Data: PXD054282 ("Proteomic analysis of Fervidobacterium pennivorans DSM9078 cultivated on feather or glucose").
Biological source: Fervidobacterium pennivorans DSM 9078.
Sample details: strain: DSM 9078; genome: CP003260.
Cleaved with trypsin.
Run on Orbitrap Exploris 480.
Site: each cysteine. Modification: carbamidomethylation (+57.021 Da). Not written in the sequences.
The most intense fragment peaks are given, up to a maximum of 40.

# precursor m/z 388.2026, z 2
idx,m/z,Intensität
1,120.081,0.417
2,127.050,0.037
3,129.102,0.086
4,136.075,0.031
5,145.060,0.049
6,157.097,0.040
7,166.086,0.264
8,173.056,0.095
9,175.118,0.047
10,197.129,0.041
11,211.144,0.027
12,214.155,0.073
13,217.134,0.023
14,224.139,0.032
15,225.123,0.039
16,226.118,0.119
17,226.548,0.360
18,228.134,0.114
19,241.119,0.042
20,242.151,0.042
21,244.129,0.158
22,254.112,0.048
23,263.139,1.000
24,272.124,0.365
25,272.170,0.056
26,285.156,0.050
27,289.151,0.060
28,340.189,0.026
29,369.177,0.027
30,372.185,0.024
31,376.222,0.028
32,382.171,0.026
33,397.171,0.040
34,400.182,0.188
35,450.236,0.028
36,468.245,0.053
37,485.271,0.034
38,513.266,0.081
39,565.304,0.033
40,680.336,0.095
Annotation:
F immonium: 120.081
internal GV-CO: 129.102
a2: 145.060
internal GV: 157.097
y1: 166.086
b2: 173.056
internal LP: 211.144
internal QL-CO: 214.155
internal VQ: 228.134
internal QL: 242.151
a3: 244.129
b3-H2O: 254.112
y2: 263.139
b3: 272.124
internal GVQ: 285.156
a4: 372.185
y3: 376.222
b4-H2O: 382.171
b4: 400.182
a5: 485.271
b5: 513.266
Best hit: DGVQLPF, good, 95%
PTMs: none | Theoretical neutral mass: 774.3912 Da | Error: -0.7 ppm | Explained intensity: 73% | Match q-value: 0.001